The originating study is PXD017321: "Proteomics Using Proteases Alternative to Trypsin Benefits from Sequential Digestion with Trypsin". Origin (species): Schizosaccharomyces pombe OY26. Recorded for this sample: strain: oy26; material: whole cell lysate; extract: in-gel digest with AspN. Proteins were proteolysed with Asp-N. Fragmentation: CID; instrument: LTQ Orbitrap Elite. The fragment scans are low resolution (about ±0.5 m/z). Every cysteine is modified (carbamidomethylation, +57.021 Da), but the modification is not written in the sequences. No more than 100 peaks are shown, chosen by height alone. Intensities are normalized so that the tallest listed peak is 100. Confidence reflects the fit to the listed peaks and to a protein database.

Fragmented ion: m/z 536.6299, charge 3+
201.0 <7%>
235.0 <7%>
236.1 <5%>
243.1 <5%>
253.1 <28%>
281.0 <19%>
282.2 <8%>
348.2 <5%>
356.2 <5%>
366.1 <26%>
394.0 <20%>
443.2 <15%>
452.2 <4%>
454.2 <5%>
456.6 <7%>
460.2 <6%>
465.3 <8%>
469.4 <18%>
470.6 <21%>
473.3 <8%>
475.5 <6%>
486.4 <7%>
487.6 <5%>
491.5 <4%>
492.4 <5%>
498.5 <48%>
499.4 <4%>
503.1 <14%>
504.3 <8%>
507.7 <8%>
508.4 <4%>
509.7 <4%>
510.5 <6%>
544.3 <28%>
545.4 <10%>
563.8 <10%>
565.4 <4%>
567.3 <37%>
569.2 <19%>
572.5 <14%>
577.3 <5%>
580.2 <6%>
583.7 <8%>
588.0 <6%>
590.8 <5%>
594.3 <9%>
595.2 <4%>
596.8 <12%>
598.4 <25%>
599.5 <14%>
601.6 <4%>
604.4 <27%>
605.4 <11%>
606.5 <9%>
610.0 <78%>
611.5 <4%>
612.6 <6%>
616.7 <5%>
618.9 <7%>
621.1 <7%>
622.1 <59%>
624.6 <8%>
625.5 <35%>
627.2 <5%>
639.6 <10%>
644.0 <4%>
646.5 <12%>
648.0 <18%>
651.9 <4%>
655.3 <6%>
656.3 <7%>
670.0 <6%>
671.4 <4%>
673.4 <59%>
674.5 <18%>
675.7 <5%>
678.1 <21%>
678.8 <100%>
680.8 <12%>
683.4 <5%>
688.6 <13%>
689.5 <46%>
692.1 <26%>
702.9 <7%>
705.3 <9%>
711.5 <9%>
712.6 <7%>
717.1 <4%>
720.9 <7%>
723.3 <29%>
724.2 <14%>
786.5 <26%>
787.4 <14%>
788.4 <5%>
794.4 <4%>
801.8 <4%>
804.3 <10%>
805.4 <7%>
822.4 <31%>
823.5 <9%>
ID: DHLVEEVLEARLKG (confidence 0.99)
PTMs: none
Molecular formula: C70H118N20O23
Mass error: +0.0 ppm
Share of listed intensity explained: 45%
Cleavages seen: 11 of 13
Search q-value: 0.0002
Source protein: Putative glycine--tRNA ligase (grs1, Q10179)
Position in protein: 106-119
Observed mass: 1606.868 Da
Fragment ions: y4 at 473.3, y5 +A at 544.3, y6 +E at 673.4, y7 +L at 786.5, y7²⁺ at 394.0, y8²⁺ +V at 443.2, y10²⁺ +EE at 572.5, y11²⁺ +V at 622.1, y12²⁺ +L at 678.8, y13³⁺ +H at 498.5, b2 +DH at 253.1, b3 +L at 366.1, b4 +V at 465.3, b5 +E at 594.3, b6 +E at 723.3, b7 +V at 822.4, b11²⁺ at 646.5, y6-H2O at 655.3, b2-H2O at 235.0, b3-H2O at 348.2, b6-H2O at 705.3, b7-H2O at 804.3, y5 13C at 545.4, b5 13C at 595.2, y6 13C at 674.5, b6 13C at 724.2, y7 13C at 787.4, b7 13C at 823.5